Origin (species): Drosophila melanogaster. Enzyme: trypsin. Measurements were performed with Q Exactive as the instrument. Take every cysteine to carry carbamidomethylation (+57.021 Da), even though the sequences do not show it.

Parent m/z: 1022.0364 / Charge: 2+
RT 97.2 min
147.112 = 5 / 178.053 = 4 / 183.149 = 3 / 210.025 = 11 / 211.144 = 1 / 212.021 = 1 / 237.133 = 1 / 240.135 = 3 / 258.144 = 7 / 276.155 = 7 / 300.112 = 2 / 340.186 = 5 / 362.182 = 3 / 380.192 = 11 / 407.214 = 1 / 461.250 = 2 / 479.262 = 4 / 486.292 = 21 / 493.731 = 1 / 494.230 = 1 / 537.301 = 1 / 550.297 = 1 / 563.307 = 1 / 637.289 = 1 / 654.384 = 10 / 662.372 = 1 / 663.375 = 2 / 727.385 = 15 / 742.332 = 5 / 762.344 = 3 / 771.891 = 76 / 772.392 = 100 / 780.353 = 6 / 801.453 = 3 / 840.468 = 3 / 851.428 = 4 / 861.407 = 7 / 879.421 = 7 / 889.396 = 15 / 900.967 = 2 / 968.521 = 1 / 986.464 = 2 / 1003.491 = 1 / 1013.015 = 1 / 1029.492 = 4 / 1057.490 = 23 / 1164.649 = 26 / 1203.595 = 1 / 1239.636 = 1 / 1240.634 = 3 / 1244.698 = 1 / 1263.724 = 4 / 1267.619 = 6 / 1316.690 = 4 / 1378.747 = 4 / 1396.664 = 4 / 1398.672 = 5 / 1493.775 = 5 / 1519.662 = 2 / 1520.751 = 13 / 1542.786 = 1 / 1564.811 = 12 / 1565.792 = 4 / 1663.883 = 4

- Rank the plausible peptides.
  EIHVADDVPVQIPAQQQR
Posterior probability: 0.99

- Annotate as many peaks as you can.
  1164.649 (y10), 727.385 (y6), 1564.811 (y14), 380.192 (b3), 861.407 (b8-H2O), 879.421 (b8), 780.353 (b7), 1493.775 (y13), 479.262 (b4), 1378.747 (y12), 1663.883 (y15), 1263.724 (y11), 1316.690 (b12), 851.428 (a8), 840.468 (y7), 362.182 (b3-H2O), 762.344 (b7-H2O), 900.967 (y16++), 461.250 (b4-H2O), 1203.595 (b11), 550.297 (b5), 968.521 (y8)

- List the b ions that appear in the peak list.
  b3, b4, b5, b7, b8, b11 and b12.

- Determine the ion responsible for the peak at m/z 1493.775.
  The annotation at m/z 1493.775 is y13, which stands for the last 13 residues (DDVPVQIPAQQQR), charge 1+.

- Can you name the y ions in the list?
  y6, y7, y8, y10, y11, y12, y13, y14, y15 and y16.